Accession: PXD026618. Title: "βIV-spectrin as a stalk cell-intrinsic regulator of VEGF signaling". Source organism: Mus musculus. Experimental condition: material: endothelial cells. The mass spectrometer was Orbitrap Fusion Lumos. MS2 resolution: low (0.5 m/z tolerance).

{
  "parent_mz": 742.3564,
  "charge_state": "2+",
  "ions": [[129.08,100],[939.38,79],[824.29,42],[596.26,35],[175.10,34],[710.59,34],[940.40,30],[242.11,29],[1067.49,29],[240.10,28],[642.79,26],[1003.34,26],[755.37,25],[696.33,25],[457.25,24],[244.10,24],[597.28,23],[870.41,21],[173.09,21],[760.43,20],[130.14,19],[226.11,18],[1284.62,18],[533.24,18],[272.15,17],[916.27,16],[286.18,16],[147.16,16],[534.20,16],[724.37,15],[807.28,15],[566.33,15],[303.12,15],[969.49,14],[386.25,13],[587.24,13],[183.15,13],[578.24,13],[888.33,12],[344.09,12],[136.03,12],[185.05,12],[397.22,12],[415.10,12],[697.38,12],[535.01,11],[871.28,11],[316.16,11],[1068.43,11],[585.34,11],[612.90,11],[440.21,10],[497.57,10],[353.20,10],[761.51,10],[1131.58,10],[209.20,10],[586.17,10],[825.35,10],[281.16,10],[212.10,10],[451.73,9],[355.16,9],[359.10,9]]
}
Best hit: (pyro)-QQLKDQYFM(ox)QR
How sure: very high
Mods: cyclisation to pyroglutamate on the N-terminus and oxidation on M9
Molecular formula: C65H98N18O20S
Calculated mass: 1482.6925 Da
Error: +3.8 ppm
Explained intensity: 28%
Protein's organism: Mus musculus
Residues whose order the peaks leave open: Q1-Q2, F8-M9
Peak identities:
ion	m/z
b5	596.26
y1	175.10
b2	240.10
y7	1003.34
a6	696.33
y4	597.28
b7-NH3 or y6-H2O	870.41
y5	760.43
y2-NH3	286.18
b6	724.37
y8^2+	566.33
y2	303.12
b5-H2O	578.24
y6	888.33
imm(Y)	136.03
b3	353.20
y5 isotope	761.51
y8	1131.58
a2	212.10